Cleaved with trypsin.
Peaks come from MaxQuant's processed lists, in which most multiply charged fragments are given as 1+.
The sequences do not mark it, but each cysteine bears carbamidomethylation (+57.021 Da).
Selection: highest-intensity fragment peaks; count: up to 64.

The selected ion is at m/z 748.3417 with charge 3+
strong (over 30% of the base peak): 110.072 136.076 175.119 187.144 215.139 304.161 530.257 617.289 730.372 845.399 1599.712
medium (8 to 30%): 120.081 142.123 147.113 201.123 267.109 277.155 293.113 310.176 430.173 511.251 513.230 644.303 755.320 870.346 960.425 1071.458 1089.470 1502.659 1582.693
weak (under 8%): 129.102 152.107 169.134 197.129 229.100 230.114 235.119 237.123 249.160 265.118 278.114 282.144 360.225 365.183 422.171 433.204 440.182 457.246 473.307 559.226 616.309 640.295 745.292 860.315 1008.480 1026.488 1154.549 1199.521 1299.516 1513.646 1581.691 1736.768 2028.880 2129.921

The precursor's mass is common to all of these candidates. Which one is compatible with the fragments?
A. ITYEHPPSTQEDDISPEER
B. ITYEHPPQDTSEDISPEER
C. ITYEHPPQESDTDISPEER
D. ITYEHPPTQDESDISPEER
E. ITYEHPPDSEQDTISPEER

A
Number of matched b and y ions: 19 for A, 15 for B, 15 for C, 15 for D and 14 for E.

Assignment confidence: very high
Labelled peaks: y(1)+ at 175.119, y(2)+ at 304.161, y(3)+ at 433.204, y(4)+ at 530.257, y(5)+ at 617.289, y(6)+ at 730.372, y(7)+ at 845.399, y(8)+ at 960.425, y(9)+ at 1089.470, y(13)+ at 1502.659, y(14)+ at 1599.712, y(15)+ at 1736.768, y(17)+ at 2028.880, y(18)+ at 2129.921, b(2)+ at 215.139, b(5)+ at 644.303, b(9)+ at 1026.488, b(10)+ at 1154.549, b(13)+ at 1513.646, y(4)-NH3+ at 513.230, y(9)-H2O+ at 1071.458, y(10)-H2O+ at 1199.521, y(14)-H2O+ at 1581.691, y(14)-NH3+ at 1582.693, b(2)-H2O+ at 197.129, b(9)-H2O+ at 1008.480, a(2)+ at 187.144, a(5)+ at 616.309, int(IS) at 201.123, int(TQ) at 230.114, int(HP) at 235.119, int(TY-CO) at 237.123, int(TY) at 265.118, int(EH) at 267.109, int(PPS) at 282.144, int(YE) at 293.113, int(YEH) at 430.173, int(PPSTQ) at 511.251, int(PPSTQE) at 640.295, imm H at 110.072, imm Y at 136.076